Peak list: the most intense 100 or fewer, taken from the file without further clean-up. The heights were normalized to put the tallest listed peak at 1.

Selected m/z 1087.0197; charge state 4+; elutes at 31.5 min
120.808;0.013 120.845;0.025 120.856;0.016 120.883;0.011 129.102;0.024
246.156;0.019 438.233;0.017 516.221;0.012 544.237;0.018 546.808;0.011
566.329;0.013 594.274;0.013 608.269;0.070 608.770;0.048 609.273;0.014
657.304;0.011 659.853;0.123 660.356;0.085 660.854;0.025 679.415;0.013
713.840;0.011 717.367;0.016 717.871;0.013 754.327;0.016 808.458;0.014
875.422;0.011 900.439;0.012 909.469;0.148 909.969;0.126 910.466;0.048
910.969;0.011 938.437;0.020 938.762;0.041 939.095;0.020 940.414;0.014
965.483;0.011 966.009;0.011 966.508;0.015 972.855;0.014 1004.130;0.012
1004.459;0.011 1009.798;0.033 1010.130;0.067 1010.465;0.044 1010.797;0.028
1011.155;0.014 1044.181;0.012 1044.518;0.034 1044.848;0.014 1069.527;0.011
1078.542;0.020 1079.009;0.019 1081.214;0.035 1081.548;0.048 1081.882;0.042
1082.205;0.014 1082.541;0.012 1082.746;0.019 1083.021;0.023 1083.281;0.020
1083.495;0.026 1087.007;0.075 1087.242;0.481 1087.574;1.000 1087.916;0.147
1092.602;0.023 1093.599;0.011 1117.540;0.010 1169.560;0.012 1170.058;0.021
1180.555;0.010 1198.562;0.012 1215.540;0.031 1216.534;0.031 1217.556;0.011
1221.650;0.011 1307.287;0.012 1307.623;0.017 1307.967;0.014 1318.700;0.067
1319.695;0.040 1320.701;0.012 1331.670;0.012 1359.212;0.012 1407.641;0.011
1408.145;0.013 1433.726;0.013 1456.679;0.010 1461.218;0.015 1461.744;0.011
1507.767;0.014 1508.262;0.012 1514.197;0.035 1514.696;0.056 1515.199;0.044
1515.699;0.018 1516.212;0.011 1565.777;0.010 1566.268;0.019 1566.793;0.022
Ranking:
1. GASHYTHWFQPLNGSTAEKHDSFVDVDPEGNLELKFSGK (99%)
Calculated monoisotopic mass: 4344.0512 Da
Matched intensity: 31%
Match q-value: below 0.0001
Source protein: Glutamine synthetase catalytic region (Amuc_1258, B2URJ8)
Position in protein: 72-110
Protein's organism: Akkermansia muciniphila
Precursor neutral mass: 4344.050 Da
Residues whose order the peaks leave open: G1-Y5, T6-H7, P11-S15, T16-D25, G30-L32, F36-K39
Peak annotations: 438.23 (y4), 566.33 (y5), 679.42 (y6), 808.46 (y7), 1092.60 (y10), 546.81 (y10^2+), 1221.65 (y11), 1318.70 (y12), 659.85 (y12^2+), 1433.73 (y13), 717.37 (y13^2+), 1331.67 (y24^2+), 1565.78 (y29^2+), 1044.18 (y29^3+), 516.22 (b5), 754.33 (b7), 940.41 (b8), 544.24 (b9^2+), 1215.54 (b10), 608.27 (b10^2+), 938.44 (b25^3+), 1456.68 (b26^2+), 1514.20 (b27^2+), 1009.80 (b27^3+), 129.10 (y1-H2O), 1217.56 (b22-H2O^2+), 1082.75 (precursor-NH3^4+), 608.77 (b10^2+ M+1), 609.27 (b10^2+ M+2), 660.36 (y12^2+ M+1), 660.85 (y12^2+ M+2), 717.87 (y13^2+ M+1), 1010.13 (b27^3+ M+1), 1010.47 (b27^3+ M+2), 1010.80 (b27^3+ M+3), 1044.52 (y29^3+ M+1), 1044.85 (y29^3+ M+2), 1093.60 (y10 M+1), 1216.53 (b10 M+1), 1319.70 (y12 M+1), 1320.70 (y12 M+2), 1514.70 (b27^2+ M+1), 1515.20 (b27^2+ M+2), 1515.70 (b27^2+ M+3), 1566.27 (y29^2+ M+1)

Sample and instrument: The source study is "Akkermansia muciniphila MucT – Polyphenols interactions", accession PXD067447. Sampled organism(s): Akkermansia muciniphila ATCC BAA-835. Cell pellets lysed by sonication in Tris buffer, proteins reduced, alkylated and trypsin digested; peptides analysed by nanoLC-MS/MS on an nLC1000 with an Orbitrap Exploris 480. The sample: strain: MucT (ATCC BAA-835); material: cells; medium: basal medium; treatment: vehicle control; time: 21 h. Peptides were generated by digestion with trypsin. For these measurements the instrument was Orbitrap Exploris 480 and fragmentation was done by HCD.